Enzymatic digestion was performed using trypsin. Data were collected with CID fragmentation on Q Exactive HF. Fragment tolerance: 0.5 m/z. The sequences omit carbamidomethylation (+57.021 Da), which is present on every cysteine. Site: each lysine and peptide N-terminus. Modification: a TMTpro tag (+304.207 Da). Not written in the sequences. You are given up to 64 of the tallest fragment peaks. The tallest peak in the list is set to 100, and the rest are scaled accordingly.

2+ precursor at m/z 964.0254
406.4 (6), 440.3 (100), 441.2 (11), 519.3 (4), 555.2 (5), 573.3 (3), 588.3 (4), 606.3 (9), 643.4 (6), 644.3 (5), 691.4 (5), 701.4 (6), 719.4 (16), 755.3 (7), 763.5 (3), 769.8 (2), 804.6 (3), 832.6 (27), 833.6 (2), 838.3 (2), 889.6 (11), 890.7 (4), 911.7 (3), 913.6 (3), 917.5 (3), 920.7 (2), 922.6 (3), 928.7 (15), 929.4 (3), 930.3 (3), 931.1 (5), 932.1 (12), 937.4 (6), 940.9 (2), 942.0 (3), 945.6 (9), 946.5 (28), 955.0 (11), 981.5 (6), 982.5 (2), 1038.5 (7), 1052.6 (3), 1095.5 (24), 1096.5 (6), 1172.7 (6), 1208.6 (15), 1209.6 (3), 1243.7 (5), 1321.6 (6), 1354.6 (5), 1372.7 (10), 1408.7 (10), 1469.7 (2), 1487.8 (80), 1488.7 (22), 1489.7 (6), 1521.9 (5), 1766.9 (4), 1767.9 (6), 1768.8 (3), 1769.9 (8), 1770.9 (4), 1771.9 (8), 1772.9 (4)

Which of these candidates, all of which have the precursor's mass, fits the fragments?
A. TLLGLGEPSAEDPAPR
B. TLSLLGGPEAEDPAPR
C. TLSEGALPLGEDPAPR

B
Matched b and y ions stand at 11 for A, 21 for B and 11 for C.

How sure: 0.99
Peak assignments: 440.3 (y4); 1487.8 (b12); 946.5 (b7); 832.6 (b5); 1095.5 (y11); 1488.7 (b12 isotope); 719.4 (b4); 1208.6 (y12); 889.6 (b6); 441.2 (y4 isotope); 955.0 (precursor-H2O++); 1408.7 (y14); 1372.7 (b11); 606.3 (b3); 1038.5 (y10); 755.3 (y7); 1321.6 (y13); 701.4 (b4-H2O); 981.5 (y9); 1172.7 (b9); 1096.5 (y11 isotope); 1243.7 (b10); 1521.9 (y15); 691.4 (a4); 555.2 (y5); 890.7 (b6 isotope); 519.3 (b2); 588.3 (b3-H2O); 1209.6 (y12 isotope); 804.6 (a5); 982.5 (y9 isotope); 1469.7 (b12-H2O); 833.6 (b5 isotope)